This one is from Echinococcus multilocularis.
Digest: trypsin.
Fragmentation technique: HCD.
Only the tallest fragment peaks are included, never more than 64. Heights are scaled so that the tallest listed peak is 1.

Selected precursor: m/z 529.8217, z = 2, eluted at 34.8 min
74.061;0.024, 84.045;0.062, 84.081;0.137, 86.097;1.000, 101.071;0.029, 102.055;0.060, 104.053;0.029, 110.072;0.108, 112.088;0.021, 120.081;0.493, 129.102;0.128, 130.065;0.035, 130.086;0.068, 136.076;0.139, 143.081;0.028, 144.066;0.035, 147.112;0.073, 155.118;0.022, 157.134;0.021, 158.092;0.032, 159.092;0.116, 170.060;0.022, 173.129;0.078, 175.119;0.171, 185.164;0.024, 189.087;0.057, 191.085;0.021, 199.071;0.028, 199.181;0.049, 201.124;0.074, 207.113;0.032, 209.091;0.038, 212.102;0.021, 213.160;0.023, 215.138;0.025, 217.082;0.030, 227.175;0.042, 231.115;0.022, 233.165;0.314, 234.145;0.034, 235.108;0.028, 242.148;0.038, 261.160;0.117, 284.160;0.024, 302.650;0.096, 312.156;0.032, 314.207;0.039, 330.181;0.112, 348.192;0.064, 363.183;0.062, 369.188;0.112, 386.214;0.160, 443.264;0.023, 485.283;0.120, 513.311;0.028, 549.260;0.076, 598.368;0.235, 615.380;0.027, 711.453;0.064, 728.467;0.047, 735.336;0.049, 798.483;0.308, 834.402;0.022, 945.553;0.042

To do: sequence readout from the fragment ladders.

The precursor is at m/z 529.8217, its charge is 2+, and its neutral mass is 1057.629 Da.

Here is the y series, read from the C-terminus and starting from water plus a proton (19.018):
y1 175.119: +156.101 = R
y3 386.214: +211.095 = a mass that would fit N + P
y4 485.283: +99.069 = V
y5 598.368: +113.085 = L/I
y6 711.453: +113.085 = L/I
y7 798.483: +87.030 = S
y8 945.553: +147.070 = F
From the final y ion to the full peptide (MH+): 113.08 = L/I

In the b series, reading runs from the N-terminus and begins at a proton (1.007):
b2 261.160: +260.153 = a mass that would fit F + L/I
b3 348.192: +87.032 = S

Putting the steps together: LFSLLV[211.095]R. This is not a full sequence. Leu and Ile weigh the same, so both are written L.

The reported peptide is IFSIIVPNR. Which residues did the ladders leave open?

Gap 211.095 -> PN (211.096)
The whole peptide comes to 1057.628 Da, against 1057.629 measured.

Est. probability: 0.99
Assigned peaks: imm. L/I = 86.097, imm. R-NH3 = 112.088, imm. F = 120.081, y1-NH3 = 158.092, internal SI-CO = 173.129, y1 = 175.119, internal IV-CO = 185.164, internal II-CO = 199.181, internal SI = 201.124, internal FS-CO = 207.113, internal PN = 212.102, internal IV = 213.160, internal II = 227.175, a2 = 233.165, internal FS = 235.108, b2 = 261.160, internal SII = 314.207, b3-H2O = 330.181, b3 = 348.192, y3-NH3 = 369.188, y3 = 386.214, b4-H2O = 443.264, y4 = 485.283, y5 = 598.368, y6 = 711.453, y7 = 798.483, y8 = 945.553